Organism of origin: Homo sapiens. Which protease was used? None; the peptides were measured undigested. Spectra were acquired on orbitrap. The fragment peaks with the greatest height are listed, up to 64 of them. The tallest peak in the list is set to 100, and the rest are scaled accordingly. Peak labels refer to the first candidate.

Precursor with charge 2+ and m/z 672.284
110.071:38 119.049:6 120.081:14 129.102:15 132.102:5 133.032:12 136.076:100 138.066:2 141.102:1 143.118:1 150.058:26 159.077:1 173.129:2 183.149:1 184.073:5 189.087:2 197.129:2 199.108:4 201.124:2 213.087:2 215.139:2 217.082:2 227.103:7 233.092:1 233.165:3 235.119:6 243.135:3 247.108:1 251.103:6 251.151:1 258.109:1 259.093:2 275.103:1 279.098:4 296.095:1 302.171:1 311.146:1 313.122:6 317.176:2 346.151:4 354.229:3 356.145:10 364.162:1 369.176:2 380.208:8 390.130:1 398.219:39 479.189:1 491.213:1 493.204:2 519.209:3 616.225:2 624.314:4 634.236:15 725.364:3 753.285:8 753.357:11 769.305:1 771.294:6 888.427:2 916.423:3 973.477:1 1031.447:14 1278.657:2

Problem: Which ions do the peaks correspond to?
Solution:
150.058,y1
313.122,y2
398.219,b3
624.314,b5
753.357,b6
916.423,b7
1031.447,b8
380.208,b3-H2O
233.165,a2
725.364,a6
888.427,a7
199.108,internal-PE-CO
227.103,internal-PE
235.119,internal-HP
251.103,internal-YD-CO
251.151,internal-LH
259.093,internal-EE
279.098,internal-YD
346.151,internal-HPE-H2O
356.145,internal-PEE
364.162,internal-HPE
493.204,internal-HPEE
519.209,internal-PEEY
634.236,internal-PEEYD
110.071,Imm-H
120.081,Imm-F
136.076,Imm-Y

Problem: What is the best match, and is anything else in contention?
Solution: {"FLHPEEYDYM": "confident, 99%"}

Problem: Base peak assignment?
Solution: That peak, m/z 136.076, is Imm-Y: the immonium ion of tyrosine.

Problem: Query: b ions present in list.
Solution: b3, b5, b6, b7 and b8.

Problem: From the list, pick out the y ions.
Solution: y1 and y2.